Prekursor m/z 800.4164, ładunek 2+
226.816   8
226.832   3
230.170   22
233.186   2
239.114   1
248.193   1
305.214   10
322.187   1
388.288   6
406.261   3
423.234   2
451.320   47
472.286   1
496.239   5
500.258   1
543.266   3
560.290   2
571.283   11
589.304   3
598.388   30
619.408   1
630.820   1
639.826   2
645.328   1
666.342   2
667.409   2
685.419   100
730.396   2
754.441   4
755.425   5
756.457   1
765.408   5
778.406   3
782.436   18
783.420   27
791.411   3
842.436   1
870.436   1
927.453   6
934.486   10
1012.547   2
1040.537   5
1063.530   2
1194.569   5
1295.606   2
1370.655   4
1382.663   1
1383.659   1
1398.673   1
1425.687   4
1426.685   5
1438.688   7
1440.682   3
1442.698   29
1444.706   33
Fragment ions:
322.187 → y2 +FR
423.234 → y3 +T
560.290 → y4 +H
730.396 → y6 +GI
934.486 → y8 +GF
1063.530 → y9 +E
1194.569 → y10 +M
406.261 → b1 +[+304.2071]-T
666.342 → b3 +ME
870.436 → b5 +GF
927.453 → b6 +G
1040.537 → b7 +I
589.304 → b8++ +H
639.826 → b9++ +T
543.266 → y4-NH3
630.820 → b9-H2O++
842.436 → a5
1012.547 → a7
791.411 → precursor-H2O++
305.214 → whole tag
Matches: {"[+304.2071]-TMEGFGIHTFR": 0.90}
Mods: a TMTpro tag on the N-terminus
Calculated mass: 1598.8200 Da
Error: -1.1 ppm
Matched intensity: 14%
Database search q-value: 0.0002
Order taken from the database: G4-F5, F10-R11

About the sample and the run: Peptides were generated by digestion with trypsin. The peptides were measured on Orbitrap Fusion Lumos.